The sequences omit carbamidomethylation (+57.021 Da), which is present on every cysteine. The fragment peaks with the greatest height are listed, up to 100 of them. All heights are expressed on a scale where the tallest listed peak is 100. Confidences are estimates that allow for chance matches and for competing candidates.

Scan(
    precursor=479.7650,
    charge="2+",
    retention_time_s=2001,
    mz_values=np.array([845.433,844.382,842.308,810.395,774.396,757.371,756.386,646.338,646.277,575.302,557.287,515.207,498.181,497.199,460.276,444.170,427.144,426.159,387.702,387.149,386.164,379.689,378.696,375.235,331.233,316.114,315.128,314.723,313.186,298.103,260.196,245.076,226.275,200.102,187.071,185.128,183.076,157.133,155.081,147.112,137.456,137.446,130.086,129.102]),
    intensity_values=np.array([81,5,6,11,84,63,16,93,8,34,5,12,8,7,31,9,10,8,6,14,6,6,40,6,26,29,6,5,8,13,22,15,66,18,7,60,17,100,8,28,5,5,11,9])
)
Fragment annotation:
y1-H2O	129.102
y1-NH3	130.086
y1	147.112
a2	157.133
b2	185.128
internal AD	187.071
internal AQ	200.102
internal DE	245.076
y2	260.196
internal ADE-H2O	298.103
b3	313.186
internal QAD	315.128
internal ADE	316.114
y3	331.233
y7-H2O++	378.696
internal AQAD	386.164
internal ADEA	387.149
y7++	387.702
internal QADE	444.170
y4	460.276
y5-H2O	557.287
y5	575.302
y6	646.338
y7-H2O	756.386
y7-NH3	757.371
y7	774.396
y8	845.433
Sequence: LAQADEALK, probability 0.99
Chemical formula: C41H71N11O15 | Precursor mass error: +2.4 ppm | Intensity explained: 81% | Bond coverage: 8 of 8 | Source protein: Iron-sulfur cluster biosynthesis family (CHLRE_07g338350v5, A0A2K3DKE5) | Taxon: Chlamydomonas reinhardtii | Precursor neutral mass: 957.515 Da | Order not fixed by the main ion series: none

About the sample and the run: Species listed for the study: Synechocystis sp. PCC 6803 and Chlamydomonas reinhardtii. Sample details: extract: co-immunoprecipitation eluate, in-gel trypsin digest. Cleaved with trypsin. Fragmentation technique: HCD.